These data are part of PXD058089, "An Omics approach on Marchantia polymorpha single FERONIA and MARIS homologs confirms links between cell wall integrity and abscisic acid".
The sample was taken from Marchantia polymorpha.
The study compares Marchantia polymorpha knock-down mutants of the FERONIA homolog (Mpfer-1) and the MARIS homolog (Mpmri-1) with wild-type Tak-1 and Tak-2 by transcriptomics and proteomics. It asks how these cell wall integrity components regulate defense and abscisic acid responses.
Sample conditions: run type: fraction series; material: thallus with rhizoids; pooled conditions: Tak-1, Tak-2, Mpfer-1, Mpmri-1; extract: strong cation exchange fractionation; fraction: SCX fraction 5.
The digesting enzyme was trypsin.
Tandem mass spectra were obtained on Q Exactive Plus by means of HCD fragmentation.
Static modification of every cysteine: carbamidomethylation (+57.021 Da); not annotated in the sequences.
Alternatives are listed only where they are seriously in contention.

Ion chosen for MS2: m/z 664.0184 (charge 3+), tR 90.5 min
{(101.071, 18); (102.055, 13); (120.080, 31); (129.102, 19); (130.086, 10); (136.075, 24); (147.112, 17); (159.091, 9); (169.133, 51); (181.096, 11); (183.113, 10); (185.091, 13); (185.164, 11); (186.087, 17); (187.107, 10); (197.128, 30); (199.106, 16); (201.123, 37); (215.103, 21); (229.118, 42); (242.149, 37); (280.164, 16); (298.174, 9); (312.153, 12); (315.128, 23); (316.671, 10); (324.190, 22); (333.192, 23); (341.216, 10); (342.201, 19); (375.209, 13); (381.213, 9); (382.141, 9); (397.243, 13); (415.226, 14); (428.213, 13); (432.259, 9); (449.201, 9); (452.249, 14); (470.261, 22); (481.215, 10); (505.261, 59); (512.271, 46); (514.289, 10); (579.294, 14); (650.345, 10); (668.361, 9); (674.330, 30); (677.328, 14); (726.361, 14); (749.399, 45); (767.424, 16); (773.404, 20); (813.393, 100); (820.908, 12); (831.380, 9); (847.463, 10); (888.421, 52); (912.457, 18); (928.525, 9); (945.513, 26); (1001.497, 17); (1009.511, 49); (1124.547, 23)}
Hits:
  EVIQPTVVDPVSFM[+15.9949]VWK | 0.99
Modifications: oxidation on M14 | Chemical formula: C93H144N20O26S | Calculated mass: 1989.0281 Da | Mass error: +2.6 ppm | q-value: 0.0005 | Species: Marchantia polymorpha
Matched peaks: 813.393 is y6 | 505.261 is y8^2+ | 169.133 is PV-CO internal | 1009.511 is y8 | 512.271 is PTVVD internal | 749.399 is y6-CH4SO | 229.118 is b2 | 201.123 is a2 | 242.149 is IQ internal | 120.080 is immonium F | 197.128 is PV internal | 945.513 is y8-CH4SO | 333.192 is y2 | 1124.547 is y9 | 324.190 is b3-H2O | 470.261 is b4 | 215.103 is VD internal | 342.201 is b3 | 129.102 is y1-H2O | 101.071 is immonium Q | 912.457 is y7 | 147.112 is y1 | 280.164 is PTV-H2O internal | 767.424 is b7 | 199.106 is PT internal | 415.226 is y3-NH3 | 726.361 is y5 | 579.294 is y4 | 452.249 is b4-H2O | 677.328 is PVSFM[+15.9949]V internal | 102.055 is a1 | 397.243 is PTVV internal | 312.153 is VDP internal | 181.096 is PT-H2O internal | 341.216 is VIQ internal | 187.107 is VS internal | 130.086 is y1-NH3 | 650.345 is b6-H2O | 432.259 is y3 | 668.361 is b6 | 159.091 is immonium W | 382.141 is SFM[+15.9949] internal | 298.174 is PTV internal